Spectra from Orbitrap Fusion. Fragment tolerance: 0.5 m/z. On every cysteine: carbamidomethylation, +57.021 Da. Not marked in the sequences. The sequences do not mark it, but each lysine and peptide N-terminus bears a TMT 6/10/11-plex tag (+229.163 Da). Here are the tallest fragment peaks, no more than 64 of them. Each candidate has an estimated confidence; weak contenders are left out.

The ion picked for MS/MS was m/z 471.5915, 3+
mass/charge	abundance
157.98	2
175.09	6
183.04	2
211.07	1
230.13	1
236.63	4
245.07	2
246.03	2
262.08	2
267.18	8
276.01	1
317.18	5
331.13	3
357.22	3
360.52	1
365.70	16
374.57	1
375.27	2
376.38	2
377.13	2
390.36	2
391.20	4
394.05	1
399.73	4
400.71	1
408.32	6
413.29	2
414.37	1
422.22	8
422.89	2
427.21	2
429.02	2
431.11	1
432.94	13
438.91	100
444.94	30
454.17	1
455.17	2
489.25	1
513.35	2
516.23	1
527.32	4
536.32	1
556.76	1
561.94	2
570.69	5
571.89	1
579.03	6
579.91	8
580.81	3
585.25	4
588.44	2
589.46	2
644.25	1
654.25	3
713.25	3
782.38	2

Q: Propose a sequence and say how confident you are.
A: FRQS[+79.9663]LPLSR (firm)

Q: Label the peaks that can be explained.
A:
  175.09 y1
  375.27 y3
  236.63 y4(2+)
  585.25 y5
  377.13 b1
  267.18 b2(2+)
  331.13 b3(2+)
  357.22 y3-18
  654.25 y6-98
  365.70 b4-98(2+)
  422.22 b5-98(2+)
  527.32 b7-98(2+)
  570.69 b8-98(2+)
  438.91 prec-98(3+)

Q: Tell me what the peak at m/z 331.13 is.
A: m/z 331.13 is due to b3(2+), that is, the first 3 residues (FRQ), charge 2+.